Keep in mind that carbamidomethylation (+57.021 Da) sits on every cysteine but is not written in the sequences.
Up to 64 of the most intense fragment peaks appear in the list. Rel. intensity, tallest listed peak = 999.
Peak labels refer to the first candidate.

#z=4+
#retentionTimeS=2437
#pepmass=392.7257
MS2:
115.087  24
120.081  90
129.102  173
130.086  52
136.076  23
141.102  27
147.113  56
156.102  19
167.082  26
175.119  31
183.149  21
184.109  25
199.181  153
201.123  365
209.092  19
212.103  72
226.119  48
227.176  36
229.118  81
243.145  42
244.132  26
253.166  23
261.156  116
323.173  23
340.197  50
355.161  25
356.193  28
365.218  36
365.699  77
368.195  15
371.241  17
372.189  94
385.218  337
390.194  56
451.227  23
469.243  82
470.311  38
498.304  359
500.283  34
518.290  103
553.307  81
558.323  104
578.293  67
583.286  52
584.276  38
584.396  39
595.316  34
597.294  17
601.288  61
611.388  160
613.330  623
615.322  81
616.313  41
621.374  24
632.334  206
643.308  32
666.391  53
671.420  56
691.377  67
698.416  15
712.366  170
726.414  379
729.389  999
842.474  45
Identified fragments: 147.11 [y1], 261.16 [y2], 390.19 [y3], 518.29 [y4], 632.33 [y5], 729.39 [y6], 842.47 [y7], 229.12 [b2], 385.22 [b3], 498.30 [b4], 613.33 [b5], 726.41 [b6], 129.10 [y1-H2O], 130.09 [y1-NH3], 243.15 [y2-H2O], 244.13 [y2-NH3], 372.19 [y3-H2O], 500.28 [y4-H2O], 712.37 [y6-NH3], 356.19 [y6-H2O(2+)], 368.20 [b3-NH3], 184.11 [b3-H2O(2+)], 595.32 [b5-H2O], 201.12 [a2], 470.31 [a4], 698.42 [a6], 199.18 [int(II-CO)], 212.10 [int(PN)], 227.18 [int(II)], 340.20 [int(PNK)], 469.24 [int(PNKE)], 583.29 [int(PNKEN)]
Ranking: {"DLRIDIIPNKENK": 0.99}
Molecular formula: C68H118N20O22; Mass error: +0.5 ppm; Intensity explained: 77%; Bonds covered: 11 of 12; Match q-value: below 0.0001; Species: Sordaria macrospora; Observed mass: 1566.874 Da

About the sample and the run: Derived from Sordaria macrospora. Sample conditions: strain: R19027 (wild type); genotype: wild type; genome: PRJNA391581; material: mycelium; time: 7 days; medium: BMM liquid medium; method: trypsin digestion, pH 8. The proteins underwent trypsin digestion.